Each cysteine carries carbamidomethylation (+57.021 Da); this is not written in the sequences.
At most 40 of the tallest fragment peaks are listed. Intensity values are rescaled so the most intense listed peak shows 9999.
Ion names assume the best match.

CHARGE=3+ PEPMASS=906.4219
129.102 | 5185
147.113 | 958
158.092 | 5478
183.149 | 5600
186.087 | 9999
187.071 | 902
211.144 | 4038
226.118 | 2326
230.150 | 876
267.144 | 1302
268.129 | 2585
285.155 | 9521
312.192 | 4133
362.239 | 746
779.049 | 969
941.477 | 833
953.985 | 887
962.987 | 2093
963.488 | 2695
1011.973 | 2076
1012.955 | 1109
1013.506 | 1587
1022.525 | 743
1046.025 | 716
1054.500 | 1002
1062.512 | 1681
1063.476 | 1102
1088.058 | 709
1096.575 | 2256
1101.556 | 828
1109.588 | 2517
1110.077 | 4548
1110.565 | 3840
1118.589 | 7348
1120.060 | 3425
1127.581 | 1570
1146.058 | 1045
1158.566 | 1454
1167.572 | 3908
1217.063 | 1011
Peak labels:
129.102  y1-H2O
147.113  y1
158.092  a2
186.087  b2
267.144  b3-H2O
268.129  b3-NH3
285.155  b3
312.192  internal-PIT
362.239  y3
1011.973  y17-H3PO4++
1062.512  y18-H3PO4++
1167.572  y20-H3PO4++
Sequence: NAVPITPTLNREQLS[+79.9663]TS[+79.9663]EENSKK with an M+1 precursor
How sure: 0.30
Runners-up: NAVPITPTLNREQLS[+79.9663]T[+79.9663]SEENSKK with an M+1 precursor, probability 0.15; NAVPITPTLNREQLST[+79.9663]S[+79.9663]EENSKK with an M+1 precursor, probability 0.10; NAVPITPT[+79.9663]LNREQLS[+79.9663]TSEENSKK with an M+1 precursor, probability 0.05; other, probability 0.40
The fragments leave the site open.

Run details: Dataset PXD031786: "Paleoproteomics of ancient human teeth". The sample was obtained from Homo sapiens. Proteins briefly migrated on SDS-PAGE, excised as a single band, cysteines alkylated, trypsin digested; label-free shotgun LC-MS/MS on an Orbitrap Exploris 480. Recorded for this sample: material: ancient tooth. Protein digestion was performed with trypsin. What were the spectra measured on? Orbitrap Exploris 480.